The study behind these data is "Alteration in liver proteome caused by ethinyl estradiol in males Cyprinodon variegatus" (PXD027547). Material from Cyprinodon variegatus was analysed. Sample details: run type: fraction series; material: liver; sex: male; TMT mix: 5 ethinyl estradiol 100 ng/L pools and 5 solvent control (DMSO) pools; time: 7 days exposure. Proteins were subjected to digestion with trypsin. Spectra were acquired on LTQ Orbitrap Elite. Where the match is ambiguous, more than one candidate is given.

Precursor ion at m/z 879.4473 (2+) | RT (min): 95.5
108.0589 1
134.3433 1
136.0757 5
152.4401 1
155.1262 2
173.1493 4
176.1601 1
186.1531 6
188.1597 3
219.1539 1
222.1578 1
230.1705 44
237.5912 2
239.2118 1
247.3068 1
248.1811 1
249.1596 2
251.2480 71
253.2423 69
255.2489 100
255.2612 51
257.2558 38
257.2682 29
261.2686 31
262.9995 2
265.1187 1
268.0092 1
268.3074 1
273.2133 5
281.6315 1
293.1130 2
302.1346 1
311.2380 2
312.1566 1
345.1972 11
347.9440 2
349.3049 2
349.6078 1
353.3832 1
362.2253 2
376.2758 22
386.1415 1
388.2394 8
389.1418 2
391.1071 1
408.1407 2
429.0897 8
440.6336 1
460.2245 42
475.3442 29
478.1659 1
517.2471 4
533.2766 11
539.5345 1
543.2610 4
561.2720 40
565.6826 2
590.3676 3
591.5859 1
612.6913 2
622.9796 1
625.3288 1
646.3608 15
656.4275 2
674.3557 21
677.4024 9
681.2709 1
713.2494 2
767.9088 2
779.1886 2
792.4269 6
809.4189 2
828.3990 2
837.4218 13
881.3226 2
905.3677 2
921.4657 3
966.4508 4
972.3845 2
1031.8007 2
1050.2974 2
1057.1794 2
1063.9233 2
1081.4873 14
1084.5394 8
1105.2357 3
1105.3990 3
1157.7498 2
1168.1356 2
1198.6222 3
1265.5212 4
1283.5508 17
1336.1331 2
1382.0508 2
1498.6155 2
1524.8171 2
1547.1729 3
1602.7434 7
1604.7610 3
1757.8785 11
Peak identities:
| m/z | ion |
|---|---|
| 136.0757 | imm Y |
| 230.1705 | tag ion |
| 302.1346 | internal-SDV |
| 345.1972 | b1 |
| 376.2758 | y1 |
| 408.1407 | internal-YED |
| 460.2245 | b2 |
| 475.3442 | y2 |
| 533.2766 | a3 |
| 543.2610 | b3-18 |
| 561.2720 | b3 |
| 590.3676 | y3 |
| 646.3608 | a4 |
| 674.3557 | b4 |
| 677.4024 | y4 |
| 792.4269 | y5 |
| 809.4189 | a5 |
| 837.4218 | b5 |
| 921.4657 | y6 |
| 1081.4873 | b7 |
| 1084.5394 | y7 |
| 1283.5508 | b9 |
| 1757.8785 | prec |
Peptide call: (+229.16)-DDTIYEDSDVK(+229.16) - high, 99%
Calculated mass: 1756.8773 Da
Precursor mass error: +1.6 ppm
Matched intensity: 38%
Observed mass: 1756.880 Da